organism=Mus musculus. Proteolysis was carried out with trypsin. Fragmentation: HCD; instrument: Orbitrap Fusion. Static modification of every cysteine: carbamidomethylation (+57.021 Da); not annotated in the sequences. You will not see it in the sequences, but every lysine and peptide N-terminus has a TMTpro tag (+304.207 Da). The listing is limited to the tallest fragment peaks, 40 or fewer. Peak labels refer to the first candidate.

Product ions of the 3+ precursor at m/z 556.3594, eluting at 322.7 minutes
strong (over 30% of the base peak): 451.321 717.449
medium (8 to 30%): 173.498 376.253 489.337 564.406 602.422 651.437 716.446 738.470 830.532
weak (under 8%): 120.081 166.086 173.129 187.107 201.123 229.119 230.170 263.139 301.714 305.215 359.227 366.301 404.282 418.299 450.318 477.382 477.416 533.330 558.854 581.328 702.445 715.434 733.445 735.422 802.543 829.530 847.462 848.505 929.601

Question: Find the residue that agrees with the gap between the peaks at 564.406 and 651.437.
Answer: The residue mass of serine (S) is 87.032, which matches the gap of 87.031.

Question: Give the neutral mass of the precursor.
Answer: Evaluating 3 × (m/z − 1.00728) gives 1666.056 Da.

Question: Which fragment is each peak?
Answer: 173.129 [internal SL-CO]; 187.107 [internal VS]; 201.123 [internal SL]; 229.119 [internal ID]; 305.215 [tag ion]; 376.253 [b1]; 451.321 [y1]; 489.337 [b2]; 533.330 [y7++]; 564.406 [y2]; 602.422 [b3]; 651.437 [y3]; 717.449 [b4]; 738.470 [y4]; 802.543 [a5]; 830.532 [b5]; 929.601 [b6]

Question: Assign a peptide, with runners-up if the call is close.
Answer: {"ALIDIVSSLK": 0.99}

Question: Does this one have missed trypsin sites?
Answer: Zero missed sites.